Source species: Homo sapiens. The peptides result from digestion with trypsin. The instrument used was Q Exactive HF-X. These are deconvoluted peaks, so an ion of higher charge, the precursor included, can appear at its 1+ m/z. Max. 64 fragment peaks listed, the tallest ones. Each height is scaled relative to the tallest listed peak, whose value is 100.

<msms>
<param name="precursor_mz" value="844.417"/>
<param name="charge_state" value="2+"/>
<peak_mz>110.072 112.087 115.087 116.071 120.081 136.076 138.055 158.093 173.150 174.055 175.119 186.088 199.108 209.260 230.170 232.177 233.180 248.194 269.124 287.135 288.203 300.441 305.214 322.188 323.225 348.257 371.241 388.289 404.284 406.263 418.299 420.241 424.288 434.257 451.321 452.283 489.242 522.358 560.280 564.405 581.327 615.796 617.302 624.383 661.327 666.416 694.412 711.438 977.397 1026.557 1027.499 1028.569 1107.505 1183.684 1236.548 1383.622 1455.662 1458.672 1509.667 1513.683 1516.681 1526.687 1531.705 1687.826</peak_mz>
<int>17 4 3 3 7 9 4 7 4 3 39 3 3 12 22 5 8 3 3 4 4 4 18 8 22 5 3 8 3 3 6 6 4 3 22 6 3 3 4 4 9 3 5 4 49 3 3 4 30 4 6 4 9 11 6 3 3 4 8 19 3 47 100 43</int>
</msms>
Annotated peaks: 175.119 is y1; 489.242 is y4; 560.280 is y5; 661.327 is y6; 1107.505 is y9; 1236.548 is y10; 452.283 is b1; 581.327 is b2; 694.412 is b3; 1027.499 is b5; 158.093 is y1-NH3; 287.135 is y2-NH3; 977.397 is y8-NH3; 424.288 is a1; 666.416 is a3; 1687.826 is parent; 112.087 is immonium R-NH3; 120.081 is immonium F; 305.214 is tag ion
Sequence: (+304.21)-FEIW(+31.99)DTAGQER - fairly confident
Modifications: a TMTpro tag on the N-terminus and dioxidation on W4
Formula: C68[13C]7H111N17[15N]2O25
Theoretical neutral mass: 1686.8174 Da
Matched intensity: 37%
Cleavages seen: 7 of 10
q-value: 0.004
Measured neutral mass: 1686.819 Da
Order not shown by the fragments: W4-D5, G8-E10